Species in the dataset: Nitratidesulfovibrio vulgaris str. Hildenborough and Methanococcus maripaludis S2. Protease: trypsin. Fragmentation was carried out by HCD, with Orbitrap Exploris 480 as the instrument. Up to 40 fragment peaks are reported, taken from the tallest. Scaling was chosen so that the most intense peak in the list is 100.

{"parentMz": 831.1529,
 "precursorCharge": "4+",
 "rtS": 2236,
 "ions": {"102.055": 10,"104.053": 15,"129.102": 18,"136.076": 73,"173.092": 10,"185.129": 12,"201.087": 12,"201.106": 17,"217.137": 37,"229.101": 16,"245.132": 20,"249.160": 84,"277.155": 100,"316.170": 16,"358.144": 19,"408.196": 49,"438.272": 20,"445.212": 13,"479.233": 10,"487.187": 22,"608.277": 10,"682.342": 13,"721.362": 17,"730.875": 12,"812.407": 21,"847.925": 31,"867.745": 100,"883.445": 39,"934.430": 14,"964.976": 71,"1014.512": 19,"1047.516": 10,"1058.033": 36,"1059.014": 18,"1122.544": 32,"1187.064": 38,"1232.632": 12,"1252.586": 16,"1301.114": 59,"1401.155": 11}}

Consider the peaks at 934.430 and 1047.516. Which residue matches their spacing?
The spacing of 113.086 matches leucine or isoleucine (L/I), whose residue mass is 113.084.

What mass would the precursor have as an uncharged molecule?
Neutral mass = 4 × (m/z − 1.00728) = 3320.582 Da.

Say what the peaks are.
438.272 = y3, 682.342 = y5, 934.430 = y7, 1047.516 = y8, 1232.632 = y10, 730.875 = y12^2+, 812.407 = y13^2+, 847.925 = y14^2+, 883.445 = y15^2+, 964.976 = y16^2+, 1014.512 = y17^2+, 1058.033 = y18^2+, 1122.544 = y19^2+, 1187.064 = y20^2+, 1252.586 = y21^2+, 1301.114 = y22^2+, 867.745 = y22^3+, 1401.155 = y24^2+, 277.155 = b2, 408.196 = b3, 721.362 = b6, 129.102 = y1-H2O, 249.160 = a2, 173.092 = int AE-CO, 185.129 = int IA, 201.087 = int AE, 201.106 = int PM-CO, 217.137 = int MI-CO, 229.101 = int PM, 245.132 = int MI, 316.170 = int MIA, 358.144 = int EPM, 445.212 = int MIAE, 479.233 = int YMIA, 487.187 = int EPME, 102.055 = E immonium, 104.053 = M immonium, 136.076 = Y immonium

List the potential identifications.
LYMIAEPMEESVYAAYVEGKLHDEDYKK 99%